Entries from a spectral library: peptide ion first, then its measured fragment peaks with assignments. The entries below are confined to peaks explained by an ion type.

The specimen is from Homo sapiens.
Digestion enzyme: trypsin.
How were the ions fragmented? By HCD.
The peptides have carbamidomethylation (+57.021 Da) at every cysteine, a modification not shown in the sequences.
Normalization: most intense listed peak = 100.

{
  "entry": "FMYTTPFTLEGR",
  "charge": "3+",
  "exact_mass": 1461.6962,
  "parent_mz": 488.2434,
  "ions": {"819.454": [11, "y7"], "801.431": [29, "y7-H2O"], "722.397": [30, "y6"], "704.374": [10, "y6-H2O"], "626.275": [17, "b5-H2O"], "575.324": [100, "y5"], "474.271": [16, "y4"], "361.187": [34, "y3"], "279.121": [12, "b2"], "265.122": [7, "internal YT"], "251.125": [47, "a2"], "247.112": [7, "internal YT-H2O"], "232.143": [49, "y2"], "215.142": [16, "internal TL"], "187.147": [53, "internal TL-CO"], "175.121": [13, "y1"], "158.096": [10, "y1-NH3"], "136.078": [27, "Imm-Y"], "120.083": [94, "Imm-F"]}
}
Posterior probability: 99%

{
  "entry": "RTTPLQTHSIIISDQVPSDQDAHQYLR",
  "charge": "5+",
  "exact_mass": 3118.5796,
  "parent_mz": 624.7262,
  "ions": {"1030.508": [1, "y8"], "935.509": [1, "b8"], "902.449": [3, "y7"], "895.990": [5, "b16(2+)"], "846.458": [32, "b15(2+)"], "837.450": [3, "b15-H2O(2+)"], "787.424": [3, "y6"], "782.930": [15, "b14(2+) M+1"], "782.431": [14, "b14(2+)"], "773.921": [1, "b14-NH3(2+)"], "773.429": [1, "b14-H2O(2+)"], "724.917": [6, "b13(2+)"], "716.413": [5, "b13-H2O(2+) M+1"], "715.910": [5, "b13-H2O(2+)"], "714.850": [4, "y12(2+)"], "681.399": [17, "b12(2+)"], "665.314": [100, "y11(2+)"], "656.308": [4, "y11-H2O(2+)"], "616.787": [13, "y10(2+)"], "615.856": [1, "b11-H2O(2+)"], "614.243": [1, "internal PSDQDA"], "579.327": [4, "y4"], "573.271": [5, "y9(2+)"], "568.316": [18, "b10(2+)"], "559.310": [12, "b10-H2O(2+)"], "543.208": [4, "internal PSDQD"], "511.774": [10, "b9(2+)"], "502.772": [3, "b9-H2O(2+)"], "468.260": [3, "b8(2+)"], "451.269": [3, "y3"], "444.212": [21, "internal ISDQ"], "443.878": [18, "y11(3+)"], "428.178": [1, "internal PSDQ"], "394.216": [3, "y6(2+)"], "331.126": [4, "internal SDQ"], "300.118": [1, "internal PSD"], "244.094": [4, "internal DQ"], "203.067": [5, "internal SD"], "185.093": [1, "internal PS"], "175.119": [5, "y1"], "157.097": [1, "internal PS-CO"], "110.072": [3, "Imm-H"], "101.072": [4, "Imm-Q"]}
}
Posterior probability: 99%

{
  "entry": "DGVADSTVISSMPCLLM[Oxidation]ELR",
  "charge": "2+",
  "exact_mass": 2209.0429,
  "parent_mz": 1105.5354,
  "ions": {"1665.821": [5, "y14"], "1564.781": [5, "y13"], "1465.726": [54, "y12"], "1352.640": [63, "y11"], "1288.634": [15, "y11-CH4SO"], "1265.605": [25, "y10"], "1201.610": [10, "y10-CH4SO"], "1178.568": [17, "y9"], "1047.534": [100, "y8"], "983.536": [23, "y8-CH4SO"], "858.419": [14, "b9"], "840.405": [5, "b9-H2O"], "745.333": [16, "b8"], "727.327": [32, "b8-H2O"], "646.268": [6, "b7"], "628.256": [17, "b7-H2O"], "564.280": [6, "y4"], "545.220": [5, "b6"], "458.187": [12, "b5"], "343.161": [7, "b4"], "272.124": [14, "b3"], "175.119": [4, "y1"]}
}
Posterior probability: 99%

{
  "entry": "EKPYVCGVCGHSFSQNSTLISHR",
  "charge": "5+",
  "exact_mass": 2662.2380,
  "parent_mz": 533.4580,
  "ions": {"960.401": [7, "b17-H2O(2+)"], "927.497": [23, "y8"], "865.902": [21, "y15(2+)"], "859.871": [5, "b15-H2O(2+)"], "816.365": [8, "b7-H2O"], "813.456": [29, "y7"], "785.892": [8, "y14(2+)"], "726.426": [60, "y6"], "688.850": [7, "y12(2+)"], "682.980": [39, "y18(3+)"], "629.639": [34, "y17(3+)"], "625.379": [78, "y5"], "610.964": [6, "y16(3+) M+1"], "610.629": [5, "y16(3+)"], "599.320": [62, "b5-H2O"], "577.604": [18, "y15(3+)"], "524.264": [6, "y14(3+)"], "518.264": [16, "b4"], "512.295": [100, "y4"], "500.251": [98, "b4-H2O"], "399.210": [86, "y3"], "360.192": [23, "internal PYV"], "337.189": [5, "b3-H2O"], "317.129": [9, "internal VCG"], "313.193": [6, "y5(2+)"], "312.179": [6, "y2"], "300.163": [6, "b5-H2O(2+)"], "261.124": [27, "internal PY"], "260.108": [5, "internal VC"], "258.146": [6, "b2"], "256.652": [6, "y4(2+)"], "240.135": [17, "b2-H2O"], "233.129": [10, "internal PY-CO"], "225.099": [5, "internal HS"], "218.060": [8, "internal CG"], "175.119": [24, "y1"], "136.076": [34, "Imm-Y"], "133.043": [73, "Imm-C(cam)"], "120.081": [18, "Imm-F"], "110.072": [39, "Imm-H"], "101.071": [10, "Imm-Q"]}
}
Posterior probability: 99%

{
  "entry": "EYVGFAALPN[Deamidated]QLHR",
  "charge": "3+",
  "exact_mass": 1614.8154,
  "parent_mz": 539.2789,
  "ions": {"1020.558": [5, "y9"], "949.516": [9, "y8"], "878.484": [5, "y7"], "765.399": [100, "y6"], "748.373": [5, "y6-NH3"], "668.347": [35, "y5"], "651.318": [5, "y5-NH3"], "578.260": [3, "b5-H2O"], "553.320": [41, "y4"], "431.192": [9, "b4-H2O"], "425.262": [8, "y3"], "383.203": [45, "y6(2+)"], "374.171": [12, "b3-H2O"], "347.171": [15, "internal GFAA"], "341.145": [3, "internal PN[Deamidated]Q"], "312.177": [4, "y2"], "304.165": [4, "internal VGF"], "295.151": [4, "y2-NH3"], "293.113": [14, "b2"], "290.148": [9, "internal FAA"], "276.134": [35, "internal GFA"], "275.103": [7, "b2-H2O"], "268.650": [3, "y4-NH3(2+)"], "265.118": [47, "a2"], "244.093": [3, "internal N[Deamidated]Q"], "219.113": [8, "internal FA"], "213.087": [4, "internal PN[Deamidated]"], "211.144": [3, "internal LP"], "205.097": [13, "internal GF"], "191.117": [4, "internal FA-CO"], "183.149": [6, "internal LP-CO"], "177.102": [10, "internal GF-CO"], "175.119": [19, "y1"], "136.076": [29, "Imm-Y"], "120.081": [14, "Imm-F"]}
}
Posterior probability: 95%
Other contenders: EYVGFAALPNQ[Deamidated]LHR (prob. 5%)